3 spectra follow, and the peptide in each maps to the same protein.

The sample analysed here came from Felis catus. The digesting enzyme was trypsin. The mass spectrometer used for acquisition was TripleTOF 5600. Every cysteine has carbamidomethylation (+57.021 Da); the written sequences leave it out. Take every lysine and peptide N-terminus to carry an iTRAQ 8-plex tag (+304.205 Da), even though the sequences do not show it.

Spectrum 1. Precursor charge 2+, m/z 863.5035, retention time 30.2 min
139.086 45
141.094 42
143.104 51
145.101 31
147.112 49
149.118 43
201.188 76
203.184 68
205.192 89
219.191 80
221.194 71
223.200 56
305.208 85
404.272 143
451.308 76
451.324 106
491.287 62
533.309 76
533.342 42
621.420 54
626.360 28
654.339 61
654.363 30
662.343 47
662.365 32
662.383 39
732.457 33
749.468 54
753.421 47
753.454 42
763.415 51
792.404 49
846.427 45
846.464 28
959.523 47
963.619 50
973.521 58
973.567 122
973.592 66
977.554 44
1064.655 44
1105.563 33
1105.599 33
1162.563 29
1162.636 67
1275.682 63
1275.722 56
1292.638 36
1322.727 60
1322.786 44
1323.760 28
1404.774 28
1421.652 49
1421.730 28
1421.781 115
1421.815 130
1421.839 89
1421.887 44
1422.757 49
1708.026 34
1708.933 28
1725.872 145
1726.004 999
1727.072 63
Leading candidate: VEETTIQGLK - 99%
Annotated peaks:
139.086 45 ?
141.094 42 ?
143.104 51 ?
145.101 31 ?
147.112 49 ?
149.118 43 ?
201.188 76 ?
203.184 68 ?
205.192 89 ?
219.191 80 ?
221.194 71 ?
223.200 56 ?
305.208 85 ?
404.272 143 ?
451.308 76 ?
451.324 106 y1
491.287 62 ?
533.309 76 ?
533.342 42 ?
621.420 54 y3
626.360 28 ?
654.339 61 ?
654.363 30 ?
662.343 47 ?
662.365 32 b3
662.383 39 ?
732.457 33 y4-NH3
749.468 54 y4
753.421 47 ?
753.454 42 ?
763.415 51 b4
792.404 49 ?
846.427 45 ?
846.464 28 b5-H2O
959.523 47 b6-H2O
963.619 50 y6
973.521 58 ?
973.567 122 ?
973.592 66 ?
977.554 44 b6
1064.655 44 y7
1105.563 33 ?
1105.599 33 b7
1162.563 29 ?
1162.636 67 b8
1275.682 63 ?
1275.722 56 b9
1292.638 36 ?
1322.727 60 y9
1322.786 44 ?
1323.760 28 ?
1404.774 28 ?
1421.652 49 ?
1421.730 28 ?
1421.781 115 ?
1421.815 130 ?
1421.839 89 ?
1421.887 44 ?
1422.757 49 ?
1708.026 34 ?
1708.933 28 ?
1725.872 145 ?
1726.004 999 ?
1727.072 63 ?

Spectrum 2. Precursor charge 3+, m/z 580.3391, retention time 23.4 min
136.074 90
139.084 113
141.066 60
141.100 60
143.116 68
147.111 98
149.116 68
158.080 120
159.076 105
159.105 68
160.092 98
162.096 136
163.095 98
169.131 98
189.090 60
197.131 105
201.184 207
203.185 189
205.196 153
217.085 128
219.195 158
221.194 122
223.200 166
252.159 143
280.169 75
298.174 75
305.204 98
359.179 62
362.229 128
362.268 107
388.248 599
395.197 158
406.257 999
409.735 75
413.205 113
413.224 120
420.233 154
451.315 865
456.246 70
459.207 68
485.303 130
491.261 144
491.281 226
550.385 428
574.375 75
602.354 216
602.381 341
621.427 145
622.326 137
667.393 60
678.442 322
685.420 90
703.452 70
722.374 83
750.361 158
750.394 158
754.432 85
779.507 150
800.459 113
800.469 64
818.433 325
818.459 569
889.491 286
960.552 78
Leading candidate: TPVTDAATGAVK - 99%
Annotated peaks:
136.074 90 ?
139.084 113 ?
141.066 60 int TG-H2O
141.100 60 ?
143.116 68 ?
147.111 98 ?
149.116 68 ?
158.080 120 ?
159.076 105 int TG
159.105 68 ?
160.092 98 ?
162.096 136 ?
163.095 98 ?
169.131 98 ?
189.090 60 ?
197.131 105 ?
201.184 207 ?
203.185 189 ?
205.196 153 ?
217.085 128 ?
219.195 158 ?
221.194 122 ?
223.200 166 ?
252.159 143 ?
280.169 75 ?
298.174 75 int PVT
305.204 98 ?
359.179 62 ?
362.229 128 ?
362.268 107 ?
388.248 599 ?
395.197 158 ?
406.257 999 b1
409.735 75 ?
413.205 113 int PVTD
413.224 120 ?
420.233 154 ?
451.315 865 y1
456.246 70 ?
459.207 68 ?
485.303 130 b2-H2O
491.261 144 ?
491.281 226 ?
550.385 428 y2
574.375 75 a3
602.354 216 ?
602.381 341 b3
621.427 145 y3
622.326 137 ?
667.393 60 y11^2
678.442 322 y4
685.420 90 b4-H2O
703.452 70 ?
722.374 83 ?
750.361 158 ?
750.394 158 ?
754.432 85 ?
779.507 150 y5
800.459 113 b5-H2O
800.469 64 ?
818.433 325 ?
818.459 569 b5
889.491 286 b6
960.552 78 ?

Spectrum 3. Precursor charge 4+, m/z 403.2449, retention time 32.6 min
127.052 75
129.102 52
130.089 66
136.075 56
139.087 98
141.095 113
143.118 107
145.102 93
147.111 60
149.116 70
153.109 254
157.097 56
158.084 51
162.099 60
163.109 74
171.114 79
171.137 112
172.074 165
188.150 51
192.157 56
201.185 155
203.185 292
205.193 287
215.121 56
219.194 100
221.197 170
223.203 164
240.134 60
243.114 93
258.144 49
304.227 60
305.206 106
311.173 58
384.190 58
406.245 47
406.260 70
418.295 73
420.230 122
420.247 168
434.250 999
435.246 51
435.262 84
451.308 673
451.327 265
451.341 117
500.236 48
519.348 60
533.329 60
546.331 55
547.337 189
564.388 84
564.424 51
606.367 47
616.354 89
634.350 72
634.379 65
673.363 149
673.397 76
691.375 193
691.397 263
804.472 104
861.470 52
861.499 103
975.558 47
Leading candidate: ELSGLGNALK - 99%
Annotated peaks:
127.052 75 ?
129.102 52 ?
130.089 66 ?
136.075 56 ?
139.087 98 ?
141.095 113 ?
143.118 107 ?
145.102 93 ?
147.111 60 ?
149.116 70 ?
153.109 254 ?
157.097 56 ?
158.084 51 ?
162.099 60 ?
163.109 74 ?
171.114 79 ?
171.137 112 ?
172.074 165 ?
188.150 51 ?
192.157 56 ?
201.185 155 ?
203.185 292 ?
205.193 287 ?
215.121 56 ?
219.194 100 ?
221.197 170 ?
223.203 164 ?
240.134 60 int LSG-H2O
243.114 93 ?
258.144 49 int LSG
304.227 60 ?
305.206 106 ?
311.173 58 ?
384.190 58 ?
406.245 47 ?
406.260 70 a1
418.295 73 ?
420.230 122 ?
420.247 168 ?
434.250 999 b1
435.246 51 ?
435.262 84 ?
451.308 673 ?
451.327 265 ?
451.341 117 ?
500.236 48 ?
519.348 60 a2
533.329 60 ?
546.331 55 ?
547.337 189 b2
564.388 84 ?
564.424 51 ?
606.367 47 a3
616.354 89 b3-H2O
634.350 72 ?
634.379 65 b3
673.363 149 ?
673.397 76 ?
691.375 193 ?
691.397 263 b4
804.472 104 b5
861.470 52 ?
861.499 103 b6
975.558 47 b7

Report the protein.
Very long-chain specific acyl-CoA dehydrogenase, mitochondrial (ACADVL, A0ABI7XNW4).

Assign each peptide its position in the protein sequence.
VEETTIQGLK (128-137), TPVTDAATGAVK (265-276), ELSGLGNALK (511-520).

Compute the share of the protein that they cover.
5%, that is 32 of 683 residues.